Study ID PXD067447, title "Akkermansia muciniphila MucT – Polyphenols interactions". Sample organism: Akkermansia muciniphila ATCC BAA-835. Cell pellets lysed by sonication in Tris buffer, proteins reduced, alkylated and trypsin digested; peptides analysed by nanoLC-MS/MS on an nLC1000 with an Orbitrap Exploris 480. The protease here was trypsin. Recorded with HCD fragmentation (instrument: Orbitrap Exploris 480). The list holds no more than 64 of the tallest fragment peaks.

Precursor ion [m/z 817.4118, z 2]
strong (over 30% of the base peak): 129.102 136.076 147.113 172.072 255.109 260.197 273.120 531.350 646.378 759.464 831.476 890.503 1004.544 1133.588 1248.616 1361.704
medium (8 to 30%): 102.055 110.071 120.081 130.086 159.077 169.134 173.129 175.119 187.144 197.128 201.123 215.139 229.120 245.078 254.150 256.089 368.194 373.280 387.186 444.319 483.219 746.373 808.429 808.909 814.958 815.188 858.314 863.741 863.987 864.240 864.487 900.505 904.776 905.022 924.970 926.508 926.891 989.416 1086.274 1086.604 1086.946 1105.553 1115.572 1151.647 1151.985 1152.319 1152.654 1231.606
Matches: {"NGTLDENMLDSAILK": "99%"}
Precursor mass error: +3.8 ppm
Share of listed intensity explained: 63%
Backbone bonds with an ion: 13 of 14
Protein's organism: Akkermansia muciniphila
Precursor neutral mass: 1632.809 Da
Peak annotations:
- y1-H2O, 129.102
- y11, 1248.616
- b3-H2O, 255.109
- b3, 273.120
- y9, 1004.544
- y7, 759.464
- y6, 646.378
- y12, 1361.704
- y10, 1133.588
- y8, 890.503
- y5, 531.350
- y2, 260.197
- b2, 172.072
- y1, 147.113
- b4-H2O, 368.194
- int. TL, 215.139
- int. TL-CO, 187.144
- y3, 373.280
- imm. E, 102.055
- int. TL-H2O, 197.128
- int. GTLD, 387.186
- y1-NH3, 130.086
- y4, 444.319
- int. LD-CO, 201.123
- int. GT, 159.077
- y10-H2O, 1115.572
- int. DE, 245.078
- b5-H2O, 483.219
- int. LD, 229.120